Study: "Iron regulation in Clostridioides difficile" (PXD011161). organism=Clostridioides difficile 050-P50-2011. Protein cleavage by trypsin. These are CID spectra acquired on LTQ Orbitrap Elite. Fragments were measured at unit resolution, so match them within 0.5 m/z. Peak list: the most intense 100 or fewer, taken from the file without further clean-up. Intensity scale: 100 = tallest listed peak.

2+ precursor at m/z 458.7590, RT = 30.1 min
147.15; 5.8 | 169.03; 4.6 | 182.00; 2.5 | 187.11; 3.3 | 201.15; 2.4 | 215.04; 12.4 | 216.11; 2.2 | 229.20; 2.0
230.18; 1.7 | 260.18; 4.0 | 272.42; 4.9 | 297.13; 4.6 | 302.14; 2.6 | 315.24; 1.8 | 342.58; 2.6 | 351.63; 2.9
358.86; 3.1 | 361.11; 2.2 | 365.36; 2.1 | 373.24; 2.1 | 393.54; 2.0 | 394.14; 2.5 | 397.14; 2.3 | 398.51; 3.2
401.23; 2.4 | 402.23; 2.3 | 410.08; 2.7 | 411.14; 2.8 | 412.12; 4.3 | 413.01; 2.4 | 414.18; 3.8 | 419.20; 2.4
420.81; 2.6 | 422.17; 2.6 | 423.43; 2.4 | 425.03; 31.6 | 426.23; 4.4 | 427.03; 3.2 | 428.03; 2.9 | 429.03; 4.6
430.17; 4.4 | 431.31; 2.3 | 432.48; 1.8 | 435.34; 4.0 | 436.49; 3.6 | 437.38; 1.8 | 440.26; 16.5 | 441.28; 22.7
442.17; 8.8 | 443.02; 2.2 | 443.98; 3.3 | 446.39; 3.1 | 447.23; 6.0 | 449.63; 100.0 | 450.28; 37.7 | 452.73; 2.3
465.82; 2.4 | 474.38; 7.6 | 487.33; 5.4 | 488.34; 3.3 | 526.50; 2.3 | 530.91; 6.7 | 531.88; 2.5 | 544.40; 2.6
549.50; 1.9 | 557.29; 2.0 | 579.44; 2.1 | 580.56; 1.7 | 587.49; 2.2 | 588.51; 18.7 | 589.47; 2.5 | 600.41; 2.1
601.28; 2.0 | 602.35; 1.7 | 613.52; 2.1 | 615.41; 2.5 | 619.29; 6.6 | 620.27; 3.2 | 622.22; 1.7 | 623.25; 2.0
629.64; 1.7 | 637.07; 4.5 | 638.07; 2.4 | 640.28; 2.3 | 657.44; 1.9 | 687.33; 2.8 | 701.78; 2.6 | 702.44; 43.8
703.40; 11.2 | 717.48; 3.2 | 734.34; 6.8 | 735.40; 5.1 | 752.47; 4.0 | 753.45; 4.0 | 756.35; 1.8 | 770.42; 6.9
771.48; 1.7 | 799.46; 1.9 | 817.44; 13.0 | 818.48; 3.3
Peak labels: 147.15 -> y1 | 187.11 -> a2 | 215.04 -> b2 | 260.18 -> y2 | 302.14 -> b3 | 373.24 -> y3 | 449.63 -> parent-H2O 2+ | 487.33 -> y4 | 615.41 -> y5 | 640.28 -> b6-NH3 | 702.44 -> y6 | 703.40 -> y6 isotope | 752.47 -> b7-H2O | 770.42 -> b7 | 771.48 -> b7 isotope | 817.44 -> y7 | 818.48 -> y7 isotope
Proposed peptide: VDSQNLIK
Reliability: firm
Next best: n/a
Calculated mass: 915.5025 Da | Share of listed intensity explained: 38% | Backbone bonds with an ion: 7 of 7 | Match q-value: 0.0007 | Precursor neutral mass: 915.503 Da